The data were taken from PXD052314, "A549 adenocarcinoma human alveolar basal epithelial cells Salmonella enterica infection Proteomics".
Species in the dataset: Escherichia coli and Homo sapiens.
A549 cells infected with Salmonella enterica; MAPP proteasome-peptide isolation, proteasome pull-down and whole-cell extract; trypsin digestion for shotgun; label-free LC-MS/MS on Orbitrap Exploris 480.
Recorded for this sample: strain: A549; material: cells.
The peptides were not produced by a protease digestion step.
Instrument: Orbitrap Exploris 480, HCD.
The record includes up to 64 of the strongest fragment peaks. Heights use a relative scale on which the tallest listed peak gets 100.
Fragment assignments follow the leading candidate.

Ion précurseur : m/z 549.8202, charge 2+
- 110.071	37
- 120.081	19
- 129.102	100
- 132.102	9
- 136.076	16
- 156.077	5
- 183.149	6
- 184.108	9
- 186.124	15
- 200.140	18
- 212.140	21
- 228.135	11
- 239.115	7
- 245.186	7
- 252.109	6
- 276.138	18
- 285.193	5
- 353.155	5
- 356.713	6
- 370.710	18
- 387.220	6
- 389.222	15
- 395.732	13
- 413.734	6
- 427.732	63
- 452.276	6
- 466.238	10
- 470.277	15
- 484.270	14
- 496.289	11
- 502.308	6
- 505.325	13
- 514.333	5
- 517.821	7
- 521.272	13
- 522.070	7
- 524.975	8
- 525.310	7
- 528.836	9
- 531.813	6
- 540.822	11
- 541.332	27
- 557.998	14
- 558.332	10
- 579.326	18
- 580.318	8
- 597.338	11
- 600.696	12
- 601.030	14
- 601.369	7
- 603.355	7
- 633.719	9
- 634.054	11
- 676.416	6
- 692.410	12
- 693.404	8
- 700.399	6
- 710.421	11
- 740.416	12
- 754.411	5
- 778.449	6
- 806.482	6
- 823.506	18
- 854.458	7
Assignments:
- y1, 132.102
- y2, 245.186
- y4, 496.289
- y5, 597.338
- y6, 710.421
- y7, 823.506
- b2, 276.138
- b3, 389.222
- b4, 502.308
- b5, 603.355
- b6, 740.416
- b6^2+, 370.710
- b7, 854.458
- b7^2+, 427.732
- b8^2+, 484.270
- y5-H2O, 579.326
- y6-H2O, 692.410
- y7-NH3, 806.482
- b2-CH4SO, 212.140
- b6-CH4SO, 676.416
- precursor-CH4SO^2+, 517.821
- precursor-H2O^2+, 540.822
- int(THN), 353.155
- int(LTHN), 466.238
- Imm-H, 110.071
What it could be:
1) M[Oxidation]KLLTHNLL: high
Modifications: oxidation on M1
Calculated monoisotopic mass: 1097.6267 Da
Mass error: -0.8 ppm
Matched intensity: 43%
Bond coverage: 7 of 8
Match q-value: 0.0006
Protein: Multifunctional methyltransferase subunit TRM112-like protein (TRMT112, Q9UI30)
Protein's organism: Homo sapiens
Observed mass: 1097.626 Da
Residues whose order the peaks leave open: M1-K2